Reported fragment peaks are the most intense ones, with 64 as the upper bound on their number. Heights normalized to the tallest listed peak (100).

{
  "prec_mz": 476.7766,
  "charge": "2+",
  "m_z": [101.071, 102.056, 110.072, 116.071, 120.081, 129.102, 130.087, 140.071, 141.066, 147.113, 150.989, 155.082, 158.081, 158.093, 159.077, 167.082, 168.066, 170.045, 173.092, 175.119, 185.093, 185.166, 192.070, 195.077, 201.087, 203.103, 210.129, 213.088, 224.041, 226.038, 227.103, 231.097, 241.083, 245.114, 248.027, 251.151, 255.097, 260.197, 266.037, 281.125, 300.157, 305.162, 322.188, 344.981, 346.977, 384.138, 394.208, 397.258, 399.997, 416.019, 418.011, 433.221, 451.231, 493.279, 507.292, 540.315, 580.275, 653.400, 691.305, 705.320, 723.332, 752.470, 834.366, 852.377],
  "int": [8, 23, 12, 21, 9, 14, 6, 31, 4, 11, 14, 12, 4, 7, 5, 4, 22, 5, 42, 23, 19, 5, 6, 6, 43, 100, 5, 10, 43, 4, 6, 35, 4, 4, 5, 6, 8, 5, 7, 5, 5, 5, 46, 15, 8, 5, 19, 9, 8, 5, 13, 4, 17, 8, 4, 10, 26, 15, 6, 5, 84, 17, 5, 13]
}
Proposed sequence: AEVLE[+14.0157]HIK
Confidence: 90%
Mods: methylation on E5; Elemental formula: C43H73N11O13; Theoretical neutral mass: 951.5389 Da; Precursor error: -0.3 ppm; Backbone bonds with an ion: 6 of 7; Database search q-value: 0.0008; Taxon: Bacillus subtilis; Residues the ladder does not order: A1-E2
Peak identities:
mz,ion
147.113,y(1)
260.197,y(2)
397.258,y(3)
540.315,y(4)
653.400,y(5)
752.470,y(6)
201.087,b(2)
300.157,b(3)
129.102,y(1)-H2O
130.087,y(1)-NH3
173.092,a(2)
102.056,Imm-E
110.072,Imm-H

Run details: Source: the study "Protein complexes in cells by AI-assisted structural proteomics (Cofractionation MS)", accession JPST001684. The sample derives from Bacillus subtilis subsp. subtilis str. 168. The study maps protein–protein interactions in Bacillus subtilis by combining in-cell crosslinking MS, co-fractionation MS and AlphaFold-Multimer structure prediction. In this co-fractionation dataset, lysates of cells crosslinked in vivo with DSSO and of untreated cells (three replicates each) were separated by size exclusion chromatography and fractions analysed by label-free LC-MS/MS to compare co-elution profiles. Sample details: strain: 168. Enzymatic digestion was performed using trypsin. Instrument = Q Exactive.